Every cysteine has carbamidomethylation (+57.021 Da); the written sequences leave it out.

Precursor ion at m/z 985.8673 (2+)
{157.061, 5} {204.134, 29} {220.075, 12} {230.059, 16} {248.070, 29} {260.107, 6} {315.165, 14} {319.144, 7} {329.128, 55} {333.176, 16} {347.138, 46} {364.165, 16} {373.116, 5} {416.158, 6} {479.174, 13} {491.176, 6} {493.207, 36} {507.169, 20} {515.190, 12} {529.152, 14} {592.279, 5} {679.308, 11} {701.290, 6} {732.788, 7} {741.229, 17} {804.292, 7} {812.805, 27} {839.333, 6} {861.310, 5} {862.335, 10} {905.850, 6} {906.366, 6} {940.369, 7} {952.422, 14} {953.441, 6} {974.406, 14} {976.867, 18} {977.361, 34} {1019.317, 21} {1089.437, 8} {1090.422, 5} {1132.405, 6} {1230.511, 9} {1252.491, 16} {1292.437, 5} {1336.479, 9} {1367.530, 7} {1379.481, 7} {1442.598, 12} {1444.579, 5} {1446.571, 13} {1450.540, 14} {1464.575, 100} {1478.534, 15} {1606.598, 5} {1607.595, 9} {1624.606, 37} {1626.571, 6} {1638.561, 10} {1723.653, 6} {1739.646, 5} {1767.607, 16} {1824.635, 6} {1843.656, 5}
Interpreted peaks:
y2: 204.134
a2: 220.075
b2-H2O: 230.059
b2: 248.070
internal VC: 260.107
y3-H2O: 315.165
a3: 319.144
b3-H2O: 329.128
y3: 333.176
b3: 347.138
a4: 479.174
y4: 493.207
b4: 507.169
y5: 592.279
y6: 679.308
y12^2: 732.788
b6: 741.229
y13-NH3^2: 804.292
y13^2: 812.805
y7: 839.333
y14^2: 862.335
y15^2: 905.850
y8: 952.422
prec-H2O^2: 976.867
prec-NH3^2: 977.361
b8: 1019.317
b9: 1132.405
y10: 1230.511
b10: 1292.437
y11: 1367.530
b11: 1379.481
y12-H2O: 1446.571
a12: 1450.540
y12: 1464.575
b12: 1478.534
y13-H2O: 1606.598
y13-H2O isotope: 1607.595
y13: 1624.606
b13: 1638.561
y14: 1723.653
b14: 1767.607
b15: 1824.635
Possible identities: {"CSVCPDYDLCSVCEGK with a sodium ion in place of a proton (+21.982 Da) (unlocalised)": "90%"}
Protein match: Sequestosome-1 (SQSTM1, Q13501)
Protein positions: 142-157
Species: Homo sapiens
Neutral mass: 1969.720 Da

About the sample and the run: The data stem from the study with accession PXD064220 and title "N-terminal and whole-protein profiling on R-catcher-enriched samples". Organism: Homo sapiens. Experimental condition: material: cell line lysate, R-catcher-enriched proteins; treatment: R-catcher pull-down (N-terminal arginylation binder); extract: whole-protein tryptic digest, high-pH RPLC fractionated; fraction: high-pH fraction 04. Proteins were subjected to digestion with trypsin. Acquisition: HCD on Q Exactive.